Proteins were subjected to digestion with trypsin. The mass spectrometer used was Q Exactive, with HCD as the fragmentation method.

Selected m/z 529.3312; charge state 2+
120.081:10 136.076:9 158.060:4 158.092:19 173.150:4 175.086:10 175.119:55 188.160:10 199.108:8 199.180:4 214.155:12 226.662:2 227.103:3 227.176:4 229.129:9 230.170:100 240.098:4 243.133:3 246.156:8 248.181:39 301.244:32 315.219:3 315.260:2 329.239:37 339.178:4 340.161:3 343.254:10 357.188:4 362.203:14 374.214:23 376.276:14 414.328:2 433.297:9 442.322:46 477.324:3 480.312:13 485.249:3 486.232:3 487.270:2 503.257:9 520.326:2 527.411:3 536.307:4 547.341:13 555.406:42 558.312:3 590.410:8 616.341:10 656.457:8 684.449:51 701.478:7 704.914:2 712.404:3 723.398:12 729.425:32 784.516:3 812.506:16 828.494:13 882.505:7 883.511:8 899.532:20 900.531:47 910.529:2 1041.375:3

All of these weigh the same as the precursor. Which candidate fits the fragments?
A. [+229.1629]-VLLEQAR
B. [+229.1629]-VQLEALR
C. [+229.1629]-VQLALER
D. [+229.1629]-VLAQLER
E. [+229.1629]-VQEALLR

[+229.1629]-VLLEQAR, candidate A.

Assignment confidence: 0.99
Interpreted peaks:
mz,ion
158.092,y1-NH3
175.119,y1
199.180,int(LL-CO)
227.176,int(LL)
229.129,y2-NH3
230.170,intact tag
243.133,int(LE)
246.156,y2
301.244,a1
329.239,b1
357.188,y3-NH3
374.214,y3
414.328,a2
442.322,b2
485.249,y4-H2O
486.232,y4-NH3
503.257,y4
520.326,parent-H2O++
527.411,a3
555.406,b3
616.341,y5
656.457,a4
684.449,b4
712.404,y6-NH3
729.425,y6
784.516,a5
812.506,b5